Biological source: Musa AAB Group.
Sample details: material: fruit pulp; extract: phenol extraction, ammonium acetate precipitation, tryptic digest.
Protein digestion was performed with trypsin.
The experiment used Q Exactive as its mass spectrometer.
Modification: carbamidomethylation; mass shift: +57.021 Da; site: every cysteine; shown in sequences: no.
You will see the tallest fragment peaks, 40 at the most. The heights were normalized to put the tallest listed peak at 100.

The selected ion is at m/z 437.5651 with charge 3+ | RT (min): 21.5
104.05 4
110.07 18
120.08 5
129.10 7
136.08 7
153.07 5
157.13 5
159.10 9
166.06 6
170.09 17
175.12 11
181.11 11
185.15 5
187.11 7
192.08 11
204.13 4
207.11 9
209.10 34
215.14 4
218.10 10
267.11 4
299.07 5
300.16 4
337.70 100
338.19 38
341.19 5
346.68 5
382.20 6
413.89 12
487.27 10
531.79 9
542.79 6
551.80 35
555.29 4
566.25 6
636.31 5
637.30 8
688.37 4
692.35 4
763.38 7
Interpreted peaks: 175.12 is y1 +R | 337.70 is y5 2+ | 487.27 is y8 2+ +IAD | 551.80 is y9 2+ +E | 413.89 is y10 3+ +H | 209.10 is b2 +AH | 637.30 is b6 | 542.79 is y9-H2O 2+ | 181.11 is a2 | 267.11 is internal HE | 110.07 is imm. H
ID: AHEIADLRTER
Assignment confidence: 0.90
Modified residues: none
Precursor mass error: -0.3 ppm
Intensity explained: 54%
Source protein: Alpha-1,4 glucan phosphorylase (GSMUA_145150.1, A0A804IYT3)
Position in protein: 879-889